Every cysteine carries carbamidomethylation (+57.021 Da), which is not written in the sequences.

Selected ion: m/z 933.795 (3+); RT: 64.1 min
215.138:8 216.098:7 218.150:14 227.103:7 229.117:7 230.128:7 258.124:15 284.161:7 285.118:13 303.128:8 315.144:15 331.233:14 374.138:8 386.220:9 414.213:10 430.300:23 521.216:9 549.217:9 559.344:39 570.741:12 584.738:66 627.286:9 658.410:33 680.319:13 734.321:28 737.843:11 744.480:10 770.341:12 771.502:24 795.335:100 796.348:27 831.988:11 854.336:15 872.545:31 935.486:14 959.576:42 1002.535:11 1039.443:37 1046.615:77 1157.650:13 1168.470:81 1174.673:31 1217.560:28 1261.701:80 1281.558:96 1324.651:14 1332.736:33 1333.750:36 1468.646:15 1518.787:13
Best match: AGWVEHDPMEIWSSQSSTLVEVLAK, near certain, 98%
Modifications: none | Calculated mass: 2798.3585 Da | Explained intensity: 49% | Order not shown by the fragments: A1-W3, E5-H6, P8-S13, A24-K25
Annotation:
215.138 8 int. TL
216.098 7 int. SQ
218.150 14 y2
227.103 7 ?
229.117 7 int. VE
230.128 7 ?
258.124 15 ?
284.161 7 ?
285.118 13 int. SSQ-H2O
303.128 8 int. SSQ
315.144 15 b3
331.233 14 y3
374.138 8 ?
386.220 9 a4
414.213 10 b4
430.300 23 y4
521.216 9 ?
549.217 9 ?
559.344 39 y5
570.741 12 ?
584.738 66 ?
627.286 9 ?
658.410 33 y6
680.319 13 b6
734.321 28 ?
737.843 11 ?
744.480 10 ?
770.341 12 ?
771.502 24 y7
795.335 100 b7
796.348 27 ?
831.988 11 ?
854.336 15 ?
872.545 31 y8
935.486 14 ?
959.576 42 y9
1002.535 11 ?
1039.443 37 ?
1046.615 77 y10
1157.650 13 y11-NH3
1168.470 81 ?
1174.673 31 y11
1217.560 28 ?
1261.701 80 y12
1281.558 96 ?
1324.651 14 ?
1332.736 33 ?
1333.750 36 ?
1468.646 15 ?
1518.787 13 ?

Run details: The protease used was trypsin. Fragmentation was carried out by HCD, with Q Exactive HF as the instrument.